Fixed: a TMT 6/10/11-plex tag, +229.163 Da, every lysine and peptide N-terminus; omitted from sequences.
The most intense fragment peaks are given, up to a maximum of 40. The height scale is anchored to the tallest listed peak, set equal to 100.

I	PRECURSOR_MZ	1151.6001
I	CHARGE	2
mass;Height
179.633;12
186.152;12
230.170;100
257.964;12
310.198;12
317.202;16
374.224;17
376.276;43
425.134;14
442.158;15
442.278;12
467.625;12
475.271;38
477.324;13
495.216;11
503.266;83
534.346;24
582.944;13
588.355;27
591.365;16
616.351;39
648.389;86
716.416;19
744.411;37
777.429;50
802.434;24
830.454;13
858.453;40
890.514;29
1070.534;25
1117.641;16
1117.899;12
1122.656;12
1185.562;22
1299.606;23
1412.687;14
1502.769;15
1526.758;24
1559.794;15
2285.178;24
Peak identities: 376.276 -> y1, 477.324 -> y2, 534.346 -> y3, 591.365 -> y4, 648.389 -> y5, 777.429 -> y6, 890.514 -> y7, 1117.641 -> y9, 317.202 -> b1, 374.224 -> b2, 503.266 -> b3, 616.351 -> b4, 744.411 -> b5, 858.453 -> b7, 1070.534 -> b9, 1185.562 -> b10, 1299.606 -> b11, 1412.687 -> b12, 475.271 -> a3, 588.355 -> a4, 716.416 -> a5, 830.454 -> a7, 442.158 -> int PDDN, 230.170 -> cleaved tag
Proposed sequence: SGELQGGPDDNLIEGGGTK
P(correct): 99%
Modifications: only the fixed ones
Monoisotopic mass: 2301.1854 Da
Mass error: +0.1 ppm
Matched intensity: 77%
Source protein: Exocyst complex component Sec8 (EXOC4, A0A8C0QCD5)
Taxon: Canis lupus

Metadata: Material from Canis lupus familiaris was analysed. Time-resolved APEX2 proximity proteomics of ZO-1 in MDCK-II cells after a calcium switch, to follow how tight junction composition changes during belt assembly. Samples are compared with the calcium-depleted state (time zero) using TMT10plex labelling. Conditions of this sample: strain: MDCK-II. Cleavage enzyme: trypsin. Spectra from Orbitrap Fusion Lumos.